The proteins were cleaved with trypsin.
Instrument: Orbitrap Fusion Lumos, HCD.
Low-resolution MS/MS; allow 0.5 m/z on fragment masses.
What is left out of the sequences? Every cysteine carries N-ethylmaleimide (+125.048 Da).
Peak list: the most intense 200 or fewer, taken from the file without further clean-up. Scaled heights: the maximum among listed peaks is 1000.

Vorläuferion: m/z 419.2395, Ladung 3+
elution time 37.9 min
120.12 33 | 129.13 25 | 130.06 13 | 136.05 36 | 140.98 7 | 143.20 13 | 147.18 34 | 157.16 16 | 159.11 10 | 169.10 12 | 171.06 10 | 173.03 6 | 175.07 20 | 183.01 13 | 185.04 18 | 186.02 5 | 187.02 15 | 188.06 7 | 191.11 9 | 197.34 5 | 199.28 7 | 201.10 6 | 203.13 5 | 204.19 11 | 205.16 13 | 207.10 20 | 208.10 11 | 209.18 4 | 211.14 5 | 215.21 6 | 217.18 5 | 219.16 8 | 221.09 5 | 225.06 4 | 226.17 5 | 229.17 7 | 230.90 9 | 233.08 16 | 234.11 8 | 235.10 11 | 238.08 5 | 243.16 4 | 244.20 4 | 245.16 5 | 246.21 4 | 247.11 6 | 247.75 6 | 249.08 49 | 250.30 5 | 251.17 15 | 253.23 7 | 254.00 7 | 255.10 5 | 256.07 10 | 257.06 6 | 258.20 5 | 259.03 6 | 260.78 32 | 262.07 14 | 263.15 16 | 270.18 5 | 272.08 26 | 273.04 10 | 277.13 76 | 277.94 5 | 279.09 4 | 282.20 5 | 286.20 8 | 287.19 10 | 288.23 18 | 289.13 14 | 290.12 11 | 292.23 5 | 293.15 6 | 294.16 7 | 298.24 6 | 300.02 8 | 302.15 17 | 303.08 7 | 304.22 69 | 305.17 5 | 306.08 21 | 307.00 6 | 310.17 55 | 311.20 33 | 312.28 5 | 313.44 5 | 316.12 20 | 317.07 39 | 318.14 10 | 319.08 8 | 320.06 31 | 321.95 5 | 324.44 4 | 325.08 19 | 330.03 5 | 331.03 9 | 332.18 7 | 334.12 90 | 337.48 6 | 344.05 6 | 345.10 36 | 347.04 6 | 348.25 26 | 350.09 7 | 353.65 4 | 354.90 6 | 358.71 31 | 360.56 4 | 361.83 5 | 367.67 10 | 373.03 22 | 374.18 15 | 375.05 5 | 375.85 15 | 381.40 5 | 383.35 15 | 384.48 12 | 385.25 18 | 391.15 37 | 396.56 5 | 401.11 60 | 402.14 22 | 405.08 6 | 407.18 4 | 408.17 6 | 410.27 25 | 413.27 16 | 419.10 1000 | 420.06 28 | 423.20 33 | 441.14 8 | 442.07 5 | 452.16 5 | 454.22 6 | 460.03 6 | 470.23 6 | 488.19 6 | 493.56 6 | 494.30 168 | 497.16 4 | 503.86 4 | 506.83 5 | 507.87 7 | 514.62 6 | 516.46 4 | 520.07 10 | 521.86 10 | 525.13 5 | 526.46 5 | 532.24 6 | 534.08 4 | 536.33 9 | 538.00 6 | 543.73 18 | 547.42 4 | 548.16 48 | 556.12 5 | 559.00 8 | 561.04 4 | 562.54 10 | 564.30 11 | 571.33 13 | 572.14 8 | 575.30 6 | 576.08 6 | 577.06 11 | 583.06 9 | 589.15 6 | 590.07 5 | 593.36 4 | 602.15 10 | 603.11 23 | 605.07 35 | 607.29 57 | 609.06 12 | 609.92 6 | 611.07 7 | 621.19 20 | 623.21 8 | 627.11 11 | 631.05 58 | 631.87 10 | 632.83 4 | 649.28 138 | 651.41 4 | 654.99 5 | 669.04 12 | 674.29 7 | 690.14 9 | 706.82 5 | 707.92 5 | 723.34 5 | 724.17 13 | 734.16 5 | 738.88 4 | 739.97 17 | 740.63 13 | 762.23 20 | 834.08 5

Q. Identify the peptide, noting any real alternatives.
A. LRDYTIALYK 0.99

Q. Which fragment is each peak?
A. 494.30: y4+ | 649.28: b5+ | 304.22: y5++ | 607.29: y5+ | 310.17: y2+ | 548.16: b4+ | 136.05: imm. Y | 147.18: y1+ | 423.20: y3+ | 325.08: b5++ | 385.25: b3+ | 413.27: prec-H2O+++ | 270.18: b2+

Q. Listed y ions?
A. y1, y2, y3, y4 and y5.